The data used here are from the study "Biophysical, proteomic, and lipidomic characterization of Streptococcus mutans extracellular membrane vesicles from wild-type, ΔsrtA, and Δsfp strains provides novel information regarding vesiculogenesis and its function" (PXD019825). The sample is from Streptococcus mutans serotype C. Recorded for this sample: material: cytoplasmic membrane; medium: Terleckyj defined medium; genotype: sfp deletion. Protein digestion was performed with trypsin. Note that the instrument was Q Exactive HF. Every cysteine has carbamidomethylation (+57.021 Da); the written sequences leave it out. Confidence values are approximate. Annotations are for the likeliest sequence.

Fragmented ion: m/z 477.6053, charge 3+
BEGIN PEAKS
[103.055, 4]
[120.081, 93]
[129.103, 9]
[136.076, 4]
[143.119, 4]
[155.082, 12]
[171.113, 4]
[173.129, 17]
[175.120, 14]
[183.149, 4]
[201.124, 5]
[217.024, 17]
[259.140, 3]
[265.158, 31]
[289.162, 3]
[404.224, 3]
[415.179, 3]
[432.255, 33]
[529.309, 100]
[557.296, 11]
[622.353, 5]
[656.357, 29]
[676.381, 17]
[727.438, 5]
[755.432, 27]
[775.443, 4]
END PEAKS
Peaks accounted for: 120.081 (imm. F) | 143.119 (LG-CO internal) | 155.082 (PG internal) | 171.113 (LG internal) | 173.129 (VT-CO internal) | 175.120 (y1) | 201.124 (VT internal) | 259.140 (y2-NH3) | 265.158 (y5^2+) | 415.179 (GQ(deam)EV internal) | 432.255 (y4) | 529.309 (y5) | 557.296 (b5) | 656.357 (b6) | 676.381 (y6) | 727.438 (a7) | 755.432 (b7) | 775.443 (y7)
Likeliest peptide: KLGQ(deam)EVVFPGVTR
Match confidence: strong
Mods: deamidation on Q4 | Chemical formula: C65H107N17O19 | Bonds covered: 6 of 12 | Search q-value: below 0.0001 | Protein match: Phosphoglycerate kinase (pgk, A0AAX1K193) | Protein's organism: Streptococcus mutans | Precursor neutral mass: 1429.794 Da | Residues the ladder does not order: K1-E5, G10-T12